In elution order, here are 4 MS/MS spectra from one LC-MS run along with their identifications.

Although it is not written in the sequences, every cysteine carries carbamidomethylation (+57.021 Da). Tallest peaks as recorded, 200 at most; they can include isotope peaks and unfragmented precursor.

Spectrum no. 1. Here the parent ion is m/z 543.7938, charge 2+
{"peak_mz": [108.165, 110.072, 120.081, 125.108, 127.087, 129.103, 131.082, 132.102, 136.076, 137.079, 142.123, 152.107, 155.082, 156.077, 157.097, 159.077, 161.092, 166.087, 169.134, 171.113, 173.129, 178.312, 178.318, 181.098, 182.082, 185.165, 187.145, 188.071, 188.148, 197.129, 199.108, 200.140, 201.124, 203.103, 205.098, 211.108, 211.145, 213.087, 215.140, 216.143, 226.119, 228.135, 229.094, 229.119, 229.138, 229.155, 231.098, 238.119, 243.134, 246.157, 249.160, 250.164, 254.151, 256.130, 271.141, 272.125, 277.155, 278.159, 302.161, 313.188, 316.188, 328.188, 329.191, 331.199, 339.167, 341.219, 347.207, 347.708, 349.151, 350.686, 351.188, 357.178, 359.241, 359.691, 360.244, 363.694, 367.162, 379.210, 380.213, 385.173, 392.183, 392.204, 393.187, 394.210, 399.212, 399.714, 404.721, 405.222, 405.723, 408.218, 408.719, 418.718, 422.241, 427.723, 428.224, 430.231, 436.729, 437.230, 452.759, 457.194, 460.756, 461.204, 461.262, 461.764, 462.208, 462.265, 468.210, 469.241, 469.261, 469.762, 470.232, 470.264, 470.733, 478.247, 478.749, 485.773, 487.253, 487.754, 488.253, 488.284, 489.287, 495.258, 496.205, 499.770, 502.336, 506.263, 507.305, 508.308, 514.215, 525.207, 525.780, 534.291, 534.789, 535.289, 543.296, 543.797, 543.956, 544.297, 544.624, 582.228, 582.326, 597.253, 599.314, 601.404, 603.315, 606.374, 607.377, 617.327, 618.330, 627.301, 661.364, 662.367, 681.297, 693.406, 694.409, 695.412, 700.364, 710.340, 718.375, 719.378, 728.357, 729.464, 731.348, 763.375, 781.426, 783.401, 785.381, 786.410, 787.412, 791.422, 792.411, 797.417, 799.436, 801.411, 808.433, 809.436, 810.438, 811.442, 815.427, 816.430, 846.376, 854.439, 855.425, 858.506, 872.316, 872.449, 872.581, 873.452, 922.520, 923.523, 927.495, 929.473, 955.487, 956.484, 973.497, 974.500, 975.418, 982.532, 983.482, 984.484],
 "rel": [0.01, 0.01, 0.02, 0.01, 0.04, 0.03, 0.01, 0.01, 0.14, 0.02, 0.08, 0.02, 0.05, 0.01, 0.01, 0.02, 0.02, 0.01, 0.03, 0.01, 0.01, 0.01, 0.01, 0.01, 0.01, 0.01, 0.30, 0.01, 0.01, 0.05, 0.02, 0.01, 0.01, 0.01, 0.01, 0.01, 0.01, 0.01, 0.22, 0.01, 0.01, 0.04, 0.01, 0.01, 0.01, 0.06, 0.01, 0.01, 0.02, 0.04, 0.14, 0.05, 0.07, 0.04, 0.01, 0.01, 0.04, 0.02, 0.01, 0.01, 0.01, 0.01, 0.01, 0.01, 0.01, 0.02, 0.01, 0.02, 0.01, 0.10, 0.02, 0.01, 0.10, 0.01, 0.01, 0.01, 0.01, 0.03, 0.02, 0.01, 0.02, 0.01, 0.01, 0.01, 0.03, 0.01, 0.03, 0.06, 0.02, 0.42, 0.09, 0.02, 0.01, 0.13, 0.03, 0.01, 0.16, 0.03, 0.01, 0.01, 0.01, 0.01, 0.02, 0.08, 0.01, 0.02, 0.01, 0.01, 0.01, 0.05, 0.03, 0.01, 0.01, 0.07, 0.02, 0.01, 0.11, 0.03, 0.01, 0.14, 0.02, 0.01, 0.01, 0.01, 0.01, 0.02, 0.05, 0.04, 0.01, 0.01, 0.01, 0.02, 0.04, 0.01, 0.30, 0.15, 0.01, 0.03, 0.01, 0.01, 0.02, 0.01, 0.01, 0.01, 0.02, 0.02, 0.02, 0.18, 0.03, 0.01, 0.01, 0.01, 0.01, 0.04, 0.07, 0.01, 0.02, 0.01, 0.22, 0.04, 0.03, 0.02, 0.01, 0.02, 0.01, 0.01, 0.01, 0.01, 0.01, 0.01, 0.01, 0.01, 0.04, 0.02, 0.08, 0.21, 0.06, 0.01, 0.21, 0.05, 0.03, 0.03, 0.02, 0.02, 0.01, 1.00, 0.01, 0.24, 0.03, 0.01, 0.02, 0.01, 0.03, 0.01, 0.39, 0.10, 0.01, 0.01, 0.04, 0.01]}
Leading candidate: ITGPTEEIRA (0.99)
Modifications: none
Theoretical neutral mass: 1085.5717 Da
Matched intensity: 63%
Marked peaks: y2 +RA (246.16), y3 +I (359.24), y4 +E (488.28), y5 +E (617.33), y6 +T (718.38), y6++ (359.69), y7 +P (815.43), y7++ (408.22), y8 +G (872.45), y8++ (436.73), y9 +T (973.50), y9++ (487.25), b2 +IT (215.14), y6-H2O (700.36), y6-H2O++ (350.69), y7-H2O (797.42), y7-H2O++ (399.21), y8-H2O (854.44), y8-NH3 (855.43), y8-H2O++ (427.72), y9-H2O (955.49), y9-H2O++ (478.25), b2-H2O (197.13), b3-H2O (254.15), b7-H2O (710.34), a2 (187.15), p-H2O++ (534.79), p++ (543.80), int(GP-CO) (127.09), int(TG-CO) (131.08), int(GP) (155.08), int(TG) (159.08), int(PT-CO) (171.11), int(PT-H2O) (181.10), int(PT) (199.11), int(TE-CO) (203.10), int(TE-H2O) (213.09), int(TE) (231.10), int(TGP-H2O) (238.12), int(EI) (243.13), int(TGP) (256.13), int(TGPT) (357.18), int(GPTE) (385.17), int(PTEE) (457.19), a2 isotope (188.15), b2 isotope (216.14), y6-H2O++ isotope (351.19), y3 isotope (360.24), y7-H2O++ isotope (399.71), y7++ isotope (408.72), y8-H2O++ isotope (428.22), y8++ isotope (437.23), y9-H2O++ isotope (478.75), y9++ isotope (487.75), y9++ 2nd isotope (488.25), y4 isotope (489.29), p-H2O++ isotope (535.29), p++ isotope (544.30), y5 isotope (618.33), y6 isotope (719.38), y7 isotope (816.43), y8 isotope (873.45), y9-H2O isotope (956.48), y9 isotope (974.50)

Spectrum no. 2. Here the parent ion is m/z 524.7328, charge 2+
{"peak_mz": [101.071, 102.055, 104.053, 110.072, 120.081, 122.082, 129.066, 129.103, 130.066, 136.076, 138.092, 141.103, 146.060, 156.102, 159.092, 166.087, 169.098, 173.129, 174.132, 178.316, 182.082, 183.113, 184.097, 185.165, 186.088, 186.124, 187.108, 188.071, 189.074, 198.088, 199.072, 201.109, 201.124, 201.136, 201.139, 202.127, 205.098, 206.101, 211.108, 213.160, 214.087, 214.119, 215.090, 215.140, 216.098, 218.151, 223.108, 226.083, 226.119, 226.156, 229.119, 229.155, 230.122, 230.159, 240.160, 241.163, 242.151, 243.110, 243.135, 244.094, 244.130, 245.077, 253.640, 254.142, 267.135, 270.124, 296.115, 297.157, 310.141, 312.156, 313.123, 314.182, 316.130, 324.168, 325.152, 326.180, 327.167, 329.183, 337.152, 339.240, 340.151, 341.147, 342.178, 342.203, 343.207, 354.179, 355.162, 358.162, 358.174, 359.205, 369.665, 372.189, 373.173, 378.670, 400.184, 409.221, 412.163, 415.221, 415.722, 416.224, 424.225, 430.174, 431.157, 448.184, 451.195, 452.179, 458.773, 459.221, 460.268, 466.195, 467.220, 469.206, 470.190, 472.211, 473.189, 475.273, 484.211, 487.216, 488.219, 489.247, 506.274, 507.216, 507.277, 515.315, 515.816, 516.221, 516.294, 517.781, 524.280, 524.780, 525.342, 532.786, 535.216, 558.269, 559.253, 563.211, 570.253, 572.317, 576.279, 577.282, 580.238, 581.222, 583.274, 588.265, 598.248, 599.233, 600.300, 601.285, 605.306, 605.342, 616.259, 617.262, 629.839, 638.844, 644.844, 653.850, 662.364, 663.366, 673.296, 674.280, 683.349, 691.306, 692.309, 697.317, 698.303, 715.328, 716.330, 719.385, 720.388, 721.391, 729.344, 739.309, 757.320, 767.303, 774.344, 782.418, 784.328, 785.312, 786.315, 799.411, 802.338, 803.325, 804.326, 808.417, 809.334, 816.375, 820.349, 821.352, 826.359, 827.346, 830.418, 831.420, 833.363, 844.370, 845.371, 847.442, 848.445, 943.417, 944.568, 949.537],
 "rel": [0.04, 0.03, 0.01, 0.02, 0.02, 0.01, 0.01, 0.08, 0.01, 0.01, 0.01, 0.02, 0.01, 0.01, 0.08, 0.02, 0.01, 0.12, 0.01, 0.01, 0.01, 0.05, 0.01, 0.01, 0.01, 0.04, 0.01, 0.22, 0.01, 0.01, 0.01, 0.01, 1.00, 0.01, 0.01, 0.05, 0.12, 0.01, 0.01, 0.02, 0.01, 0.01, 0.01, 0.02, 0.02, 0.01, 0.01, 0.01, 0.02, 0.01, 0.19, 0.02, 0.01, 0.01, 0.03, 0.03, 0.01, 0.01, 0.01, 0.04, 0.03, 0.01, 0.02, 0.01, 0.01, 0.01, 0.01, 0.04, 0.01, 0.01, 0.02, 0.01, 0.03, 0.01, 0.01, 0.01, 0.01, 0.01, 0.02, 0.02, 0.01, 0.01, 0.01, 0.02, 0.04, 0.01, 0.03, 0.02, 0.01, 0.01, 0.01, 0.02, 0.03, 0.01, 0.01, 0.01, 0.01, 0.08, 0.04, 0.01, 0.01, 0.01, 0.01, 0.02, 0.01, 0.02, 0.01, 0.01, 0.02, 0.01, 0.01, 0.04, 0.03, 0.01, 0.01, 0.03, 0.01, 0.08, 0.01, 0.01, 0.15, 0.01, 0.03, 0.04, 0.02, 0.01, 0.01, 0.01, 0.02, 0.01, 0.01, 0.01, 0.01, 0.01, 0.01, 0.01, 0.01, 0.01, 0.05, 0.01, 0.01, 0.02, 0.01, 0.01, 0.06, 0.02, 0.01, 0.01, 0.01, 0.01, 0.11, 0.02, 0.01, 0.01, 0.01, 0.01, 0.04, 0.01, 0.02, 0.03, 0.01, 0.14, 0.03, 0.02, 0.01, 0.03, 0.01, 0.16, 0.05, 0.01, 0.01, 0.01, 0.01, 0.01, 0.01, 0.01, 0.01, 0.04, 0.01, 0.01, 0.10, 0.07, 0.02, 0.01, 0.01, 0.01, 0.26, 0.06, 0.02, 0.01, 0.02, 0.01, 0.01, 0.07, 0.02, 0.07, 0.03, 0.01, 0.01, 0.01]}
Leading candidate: DLEDKNEW (0.99)
Modifications: none
Theoretical neutral mass: 1047.4509 Da
Matched intensity: 51%
Marked peaks: y1 +W (205.10), y3 +NE (448.18), y4 +K (576.28), y5 +D (691.31), y6 +E (820.35), y7++ +L (467.22), b2 +DL (229.12), b3 +E (358.16), b4 +D (473.19), b5 +K (601.29), b6 +N (715.33), b7 +E (844.37), y2-H2O (316.13), y3-H2O (430.17), y3-NH3 (431.16), y4-H2O (558.27), y4-NH3 (559.25), y5-H2O (673.30), y5-NH3 (674.28), y5-H2O++ (337.15), y6-H2O (802.34), y6-NH3 (803.33), b2-H2O (211.11), b3-H2O (340.15), b5-H2O (583.27), b6-H2O (697.32), b6-NH3 (698.30), b7-H2O (826.36), b7-NH3 (827.35), a2 (201.12), a7 (816.38), p-NH3++ (516.22), int(LE-CO) (215.14), int(NE-CO) (216.10), int(NE-H2O) (226.08), int(LE) (243.14), int(NE) (244.09), int(DK) (244.13), int(ED) (245.08), int(KNE-H2O) (354.18), int(EDK-H2O) (355.16), int(DKN) (358.17), int(KNE) (372.19), int(EDK) (373.17), int(EDKN) (487.22), immonium E (102.06), immonium W (159.09), a2 isotope (202.13), y1 isotope (206.10), b2 isotope (230.12), int(EDKN) isotope (488.22), y4 isotope (577.28), y5 isotope (692.31), b6 isotope (716.33), y6-NH3 isotope (804.33), y6 isotope (821.35), b7 isotope (845.37)

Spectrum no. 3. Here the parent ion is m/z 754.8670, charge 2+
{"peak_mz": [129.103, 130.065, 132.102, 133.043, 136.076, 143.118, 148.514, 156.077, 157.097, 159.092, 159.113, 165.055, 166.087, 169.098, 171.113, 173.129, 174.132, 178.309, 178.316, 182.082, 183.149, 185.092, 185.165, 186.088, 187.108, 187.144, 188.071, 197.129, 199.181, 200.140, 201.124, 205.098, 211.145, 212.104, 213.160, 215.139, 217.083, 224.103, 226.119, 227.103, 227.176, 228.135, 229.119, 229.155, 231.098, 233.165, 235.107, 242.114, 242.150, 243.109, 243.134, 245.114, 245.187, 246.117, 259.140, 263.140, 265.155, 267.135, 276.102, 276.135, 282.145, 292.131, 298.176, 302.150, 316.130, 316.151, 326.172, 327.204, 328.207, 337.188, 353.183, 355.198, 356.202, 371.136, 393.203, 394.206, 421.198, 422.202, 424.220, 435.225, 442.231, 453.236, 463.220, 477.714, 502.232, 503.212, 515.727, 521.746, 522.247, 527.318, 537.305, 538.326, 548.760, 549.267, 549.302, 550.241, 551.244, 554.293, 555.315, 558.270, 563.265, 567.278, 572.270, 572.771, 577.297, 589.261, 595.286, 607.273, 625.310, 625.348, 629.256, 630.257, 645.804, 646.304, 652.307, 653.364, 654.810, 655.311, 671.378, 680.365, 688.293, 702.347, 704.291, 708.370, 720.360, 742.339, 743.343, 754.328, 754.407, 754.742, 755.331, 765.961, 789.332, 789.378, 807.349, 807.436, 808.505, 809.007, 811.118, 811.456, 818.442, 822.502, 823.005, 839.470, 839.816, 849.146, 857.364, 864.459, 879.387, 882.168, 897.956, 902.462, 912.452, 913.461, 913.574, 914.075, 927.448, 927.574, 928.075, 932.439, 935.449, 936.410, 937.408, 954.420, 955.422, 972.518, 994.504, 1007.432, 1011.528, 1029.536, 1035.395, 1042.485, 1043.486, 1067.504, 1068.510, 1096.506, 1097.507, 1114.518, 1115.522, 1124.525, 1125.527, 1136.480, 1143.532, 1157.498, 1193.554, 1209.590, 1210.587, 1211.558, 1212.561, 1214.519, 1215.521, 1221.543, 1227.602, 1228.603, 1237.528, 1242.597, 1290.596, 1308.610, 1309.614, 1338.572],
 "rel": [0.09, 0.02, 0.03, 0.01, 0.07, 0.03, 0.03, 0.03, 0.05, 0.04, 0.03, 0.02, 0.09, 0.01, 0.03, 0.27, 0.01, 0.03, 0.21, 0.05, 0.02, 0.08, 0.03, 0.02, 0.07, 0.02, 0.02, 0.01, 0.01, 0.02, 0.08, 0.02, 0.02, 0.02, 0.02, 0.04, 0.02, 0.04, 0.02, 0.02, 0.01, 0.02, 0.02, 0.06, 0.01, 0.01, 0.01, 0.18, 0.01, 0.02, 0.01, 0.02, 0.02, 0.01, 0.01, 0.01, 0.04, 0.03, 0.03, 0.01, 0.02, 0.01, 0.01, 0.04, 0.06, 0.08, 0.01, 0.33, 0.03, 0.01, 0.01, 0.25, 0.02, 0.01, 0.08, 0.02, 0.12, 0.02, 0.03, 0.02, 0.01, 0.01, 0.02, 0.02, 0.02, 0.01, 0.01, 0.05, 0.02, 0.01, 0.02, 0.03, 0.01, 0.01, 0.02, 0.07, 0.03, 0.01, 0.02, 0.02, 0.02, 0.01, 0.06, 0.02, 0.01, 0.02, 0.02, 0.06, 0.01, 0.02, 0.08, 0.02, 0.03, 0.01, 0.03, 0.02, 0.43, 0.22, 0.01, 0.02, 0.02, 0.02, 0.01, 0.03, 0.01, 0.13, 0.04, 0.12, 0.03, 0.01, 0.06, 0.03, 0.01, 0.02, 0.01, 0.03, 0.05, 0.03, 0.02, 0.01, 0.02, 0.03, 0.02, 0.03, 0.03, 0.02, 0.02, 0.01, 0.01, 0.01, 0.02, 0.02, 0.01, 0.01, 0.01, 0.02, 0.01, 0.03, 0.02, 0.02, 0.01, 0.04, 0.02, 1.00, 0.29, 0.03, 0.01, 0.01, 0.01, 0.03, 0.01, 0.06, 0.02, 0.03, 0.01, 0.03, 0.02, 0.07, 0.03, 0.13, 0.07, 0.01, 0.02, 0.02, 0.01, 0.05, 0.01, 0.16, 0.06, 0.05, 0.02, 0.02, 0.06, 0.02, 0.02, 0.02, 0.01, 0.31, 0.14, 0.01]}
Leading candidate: SIPSGIPDLPQDTF and a sodium ion in place of a proton (+21.982 Da), position not fixed by the fragments (0.90)
Marked peaks: y1 +F (166.09), y2 +T (267.14), y5 +PQD (607.27), y6 +L (720.36), y7 +D[Cation:Na] (857.36), y8 +P (954.42), y9 +I (1067.50), y10 +G (1124.53), y11 +S (1211.56), y12 +P (1308.61), b2 +SI (201.12), b3 +P (298.18), b5 +SG (442.23), b6 +I (555.32), b8 +PD[Cation:Na] (789.38), b9 +L (902.46), b12 +PQD (1242.60), y5-H2O (589.26), y6-H2O (702.35), y8-H2O (936.41), y11-H2O (1193.55), y12-H2O (1290.60), b5-H2O (424.22), b6-H2O (537.31), a2 (173.13), a6 (527.32), int(PSG-H2O) (224.10), int(PSG) (242.11), int(IPSG) (355.20), int(PD[Cation:Na]LPQD) (688.29), a2 isotope (174.13), int(IPSG) isotope (356.20), y8-H2O isotope (937.41), y8 isotope (955.42), y9 isotope (1068.51), y10 isotope (1125.53), y11 isotope (1212.56), y12 isotope (1309.61)

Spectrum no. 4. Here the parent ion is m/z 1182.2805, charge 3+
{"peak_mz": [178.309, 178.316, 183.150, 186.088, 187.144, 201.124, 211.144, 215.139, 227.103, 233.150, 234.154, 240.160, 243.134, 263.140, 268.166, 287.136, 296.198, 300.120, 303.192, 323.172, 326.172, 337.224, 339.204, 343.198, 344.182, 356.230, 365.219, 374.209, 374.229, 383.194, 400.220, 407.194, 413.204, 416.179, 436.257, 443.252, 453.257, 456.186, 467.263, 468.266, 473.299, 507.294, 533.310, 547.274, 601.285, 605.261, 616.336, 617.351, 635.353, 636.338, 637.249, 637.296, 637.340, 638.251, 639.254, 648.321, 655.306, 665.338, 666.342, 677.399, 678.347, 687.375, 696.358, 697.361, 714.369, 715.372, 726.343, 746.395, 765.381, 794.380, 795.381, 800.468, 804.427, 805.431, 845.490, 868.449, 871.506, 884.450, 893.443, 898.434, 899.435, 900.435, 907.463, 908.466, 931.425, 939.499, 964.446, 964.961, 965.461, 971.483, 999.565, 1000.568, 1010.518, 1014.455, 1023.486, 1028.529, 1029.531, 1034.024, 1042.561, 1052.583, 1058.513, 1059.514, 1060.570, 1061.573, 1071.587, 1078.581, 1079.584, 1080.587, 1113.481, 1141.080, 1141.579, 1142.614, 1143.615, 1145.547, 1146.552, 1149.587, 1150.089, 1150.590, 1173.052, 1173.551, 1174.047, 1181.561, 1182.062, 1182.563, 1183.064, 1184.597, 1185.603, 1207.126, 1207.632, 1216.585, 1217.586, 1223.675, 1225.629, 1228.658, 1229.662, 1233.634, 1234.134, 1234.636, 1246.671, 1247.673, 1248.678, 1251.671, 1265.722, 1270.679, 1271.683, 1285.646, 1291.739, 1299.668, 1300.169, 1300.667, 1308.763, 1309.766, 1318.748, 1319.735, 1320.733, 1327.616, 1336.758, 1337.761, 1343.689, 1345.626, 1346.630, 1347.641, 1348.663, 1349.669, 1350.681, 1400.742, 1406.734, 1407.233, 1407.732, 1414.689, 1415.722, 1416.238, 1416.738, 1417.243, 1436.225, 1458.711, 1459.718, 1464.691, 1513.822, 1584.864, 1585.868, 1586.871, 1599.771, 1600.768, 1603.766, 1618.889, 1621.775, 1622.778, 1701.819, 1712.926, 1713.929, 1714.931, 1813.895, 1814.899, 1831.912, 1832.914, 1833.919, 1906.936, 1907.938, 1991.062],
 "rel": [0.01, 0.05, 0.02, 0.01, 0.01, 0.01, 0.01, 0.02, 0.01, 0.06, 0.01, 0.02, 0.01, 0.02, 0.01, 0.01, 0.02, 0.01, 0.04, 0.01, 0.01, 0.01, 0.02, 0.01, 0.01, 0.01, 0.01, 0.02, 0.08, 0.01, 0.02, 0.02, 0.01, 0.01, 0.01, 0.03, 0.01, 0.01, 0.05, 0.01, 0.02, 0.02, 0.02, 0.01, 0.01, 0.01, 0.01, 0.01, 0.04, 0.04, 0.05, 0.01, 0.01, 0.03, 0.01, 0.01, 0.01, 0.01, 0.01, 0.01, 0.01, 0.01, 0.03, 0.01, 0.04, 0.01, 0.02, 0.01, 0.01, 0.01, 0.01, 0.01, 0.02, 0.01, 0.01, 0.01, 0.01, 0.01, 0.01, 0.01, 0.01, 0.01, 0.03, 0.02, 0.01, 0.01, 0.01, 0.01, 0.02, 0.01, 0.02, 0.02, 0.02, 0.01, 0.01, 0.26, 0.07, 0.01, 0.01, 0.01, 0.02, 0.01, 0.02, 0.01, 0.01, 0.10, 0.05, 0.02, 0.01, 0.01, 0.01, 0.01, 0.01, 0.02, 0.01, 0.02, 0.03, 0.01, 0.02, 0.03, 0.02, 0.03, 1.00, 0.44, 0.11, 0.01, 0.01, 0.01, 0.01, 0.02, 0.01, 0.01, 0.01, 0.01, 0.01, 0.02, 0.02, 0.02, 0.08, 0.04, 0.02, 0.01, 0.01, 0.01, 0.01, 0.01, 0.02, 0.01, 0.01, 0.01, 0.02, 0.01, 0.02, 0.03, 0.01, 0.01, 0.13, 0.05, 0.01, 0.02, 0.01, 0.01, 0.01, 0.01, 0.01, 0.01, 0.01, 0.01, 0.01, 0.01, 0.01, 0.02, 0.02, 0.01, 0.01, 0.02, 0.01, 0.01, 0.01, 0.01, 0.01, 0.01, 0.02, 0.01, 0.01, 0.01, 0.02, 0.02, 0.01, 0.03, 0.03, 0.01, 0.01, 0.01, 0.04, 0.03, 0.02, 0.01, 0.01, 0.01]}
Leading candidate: VTIEPSSPGPIPAPGLAQPIYIEASSSHVTEGQTL with an M+1 precursor (0.99)
Modifications: none
Theoretical neutral mass: 3542.8144 Da
Matched intensity: 29%
Marked peaks: y2 +TL (233.15), y5 +EGQ (547.27), y6 +T (648.32), y8 +HV (884.45), y9 +S (971.48), y10 +S (1058.51), y11 +S (1145.55), y12 +A (1216.59), y13 +E (1345.63), y14 +I (1458.71), y15 +Y (1621.78), y17 +PI (1831.91), y22++ (1149.59), y24++ +PA (1233.63), b2 +VT (201.12), b4 +IE (443.25), b7 +PSS (714.37), b9 +PG (868.45), b11 +PI (1078.58), b13 +PA (1246.67), b15 +PG (1400.74), b16 +L (1513.82), b17 +A (1584.86), b18 +Q (1712.93), y2-H2O (215.14), y3-H2O (343.20), y3-NH3 (344.18), y4-H2O (400.22), y13-H2O (1327.62), y15-H2O (1603.77), y17-H2O (1813.90), y22-NH3++ (1141.08), y28-H2O++ (1406.73), b3-H2O (296.20), b7-H2O (696.36), b11-H2O (1060.57), b13-H2O (1228.66), int(GPI) (268.17), int(GQT) (287.14), int(PAPG) (323.17), int(QPI) (339.20), int(PGPI) (365.22), int(PIY) (374.21), int(TEGQ) (416.18), int(PAPGL) (436.26), int(PGLAQ) (467.26), int(PAPGLA) (507.29), int(PGPIPA) (533.31), int(PIYIE) (616.34), int(PIYIEA) (687.38), y2 isotope (234.15), int(PGLAQ) isotope (468.27), b7-H2O isotope (697.36), b7 isotope (715.37), y10 isotope (1059.51), b11-H2O isotope (1061.57), b11 isotope (1079.58), b11 2nd isotope (1080.59), y22-NH3++ isotope (1141.58), y11 isotope (1146.55), y22++ isotope (1150.09), y22++ 2nd isotope (1150.59), y12 isotope (1217.59), b13-H2O isotope (1229.66), y24++ isotope (1234.13), y24++ 2nd isotope (1234.64), b13 isotope (1247.67), b13 2nd isotope (1248.68), y13 isotope (1346.63), y13 2nd isotope (1347.64), y28-H2O++ isotope (1407.23), y28-H2O++ 2nd isotope (1407.73), y14 isotope (1459.72), b17 isotope (1585.87), b17 2nd isotope (1586.87), y15 isotope (1622.78), b18 isotope (1713.93), b18 2nd isotope (1714.93), y17-H2O isotope (1814.90), y17 isotope (1832.91), y17 2nd isotope (1833.92)

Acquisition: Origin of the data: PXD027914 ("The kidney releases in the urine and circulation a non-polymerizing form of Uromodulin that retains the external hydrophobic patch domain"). Sample source (organism): Homo sapiens. Experimental condition: method: Orbitrap Fusion Lumos, chymotrypsin digest, EThcD. Digest: chymotrypsin. Fragmented using HCD.